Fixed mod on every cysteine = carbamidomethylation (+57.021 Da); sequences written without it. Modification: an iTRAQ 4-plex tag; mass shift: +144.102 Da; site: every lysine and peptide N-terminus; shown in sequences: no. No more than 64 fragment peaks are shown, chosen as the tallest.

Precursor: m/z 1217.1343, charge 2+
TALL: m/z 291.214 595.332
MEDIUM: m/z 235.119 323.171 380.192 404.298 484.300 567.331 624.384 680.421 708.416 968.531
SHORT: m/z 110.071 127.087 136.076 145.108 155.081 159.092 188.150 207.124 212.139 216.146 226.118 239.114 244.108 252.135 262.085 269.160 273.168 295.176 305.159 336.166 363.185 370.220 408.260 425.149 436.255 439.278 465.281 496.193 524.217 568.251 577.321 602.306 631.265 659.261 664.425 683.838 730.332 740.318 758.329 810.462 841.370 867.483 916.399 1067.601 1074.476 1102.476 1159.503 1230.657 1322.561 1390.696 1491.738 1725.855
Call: AGPPQIPHTCYVTGWGYIK (confidence 99%)
Modified residues: only the fixed ones
Precursor mass error: -0.6 ppm
Share of listed intensity explained: 79%
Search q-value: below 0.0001
Taxon: Mus musculus
Neutral mass: 2432.254 Da
Order taken from the database: P4-Q5, P7-H8, G16-Y17
Peak assignments: 110.07 is Imm-H | 127.09 is int(GP-CO) | 136.08 is Imm-Y | 145.11 is whole tag | 155.08 is int(GP) | 159.09 is Imm-W | 188.15 is a1 | 207.12 is int(PH-CO) | 216.15 is b1 | 226.12 is int(PQ) | 235.12 is int(PH) | 239.11 is int(HT) | 244.11 is int(GW) | 252.14 is int(GPP) | 262.09 is int(TC) | 273.17 is b2 | 291.21 is y1 | 323.17 is int(PPQ) | 336.17 is int(PHT) | 370.22 is b3 | 380.19 is int(GPPQ) | 404.30 is y2 | 425.15 is int(TCY) | 436.26 is int(PPQI) | 496.19 is int(PHTC) | 524.22 is int(TCYV) | 577.32 is b5-H2O | 595.33 is b5 | 602.31 is b10 2+ | 624.38 is y4 | 659.26 is int(PHTCY) | 680.42 is a6 | 683.84 is b11 2+ | 708.42 is b6 | 758.33 is int(PHTCYV) | 810.46 is y5 | 867.48 is y6 | 968.53 is y7 | 1067.60 is y8 | 1230.66 is y9 | 1390.70 is y10 | 1491.74 is y11 | 1725.86 is y13

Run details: Species sampled: Mus musculus. The sample: material: sperm; itraq mix: Cmtm4 knockout and wild type. Peptides were produced with trypsin as the protease. Instrument used: Q Exactive.